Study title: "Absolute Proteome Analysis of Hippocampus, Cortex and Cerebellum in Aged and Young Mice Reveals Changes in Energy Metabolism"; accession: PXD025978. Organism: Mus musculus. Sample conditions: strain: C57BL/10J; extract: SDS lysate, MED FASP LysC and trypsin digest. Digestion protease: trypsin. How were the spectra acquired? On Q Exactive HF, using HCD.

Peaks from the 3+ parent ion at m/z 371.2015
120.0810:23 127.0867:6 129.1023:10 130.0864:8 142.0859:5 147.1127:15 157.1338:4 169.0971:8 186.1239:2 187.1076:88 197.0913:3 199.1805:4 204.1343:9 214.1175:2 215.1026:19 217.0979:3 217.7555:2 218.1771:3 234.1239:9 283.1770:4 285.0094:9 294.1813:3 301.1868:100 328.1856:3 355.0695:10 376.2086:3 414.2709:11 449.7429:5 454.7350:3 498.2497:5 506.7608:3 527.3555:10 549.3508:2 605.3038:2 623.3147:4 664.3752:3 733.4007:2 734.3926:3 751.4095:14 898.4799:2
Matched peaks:
immonium F: 120.0810
y1: 147.1127
y6: 751.4095
y1-18: 129.1023
y1-17: 130.0864
y7^2+: 449.7429
y8-17^2+: 498.2497
y6^2+: 376.2086
y2: 294.1813
y5: 664.3752
b2-17: 197.0913
y8^2+: 506.7608
a2: 186.1239
b2: 214.1175
y7: 898.4799
y6-18: 733.4007
y4: 549.3508
Sequences that fit:
#1 VNFSDRVFK 0.99
Modified residues: none; Molecular formula: C51H78N14O14; Intensity explained: 25%; Protein's organism: Mus musculus; Precursor neutral mass: 1110.583 Da; Residues the ladder does not order: R6-V7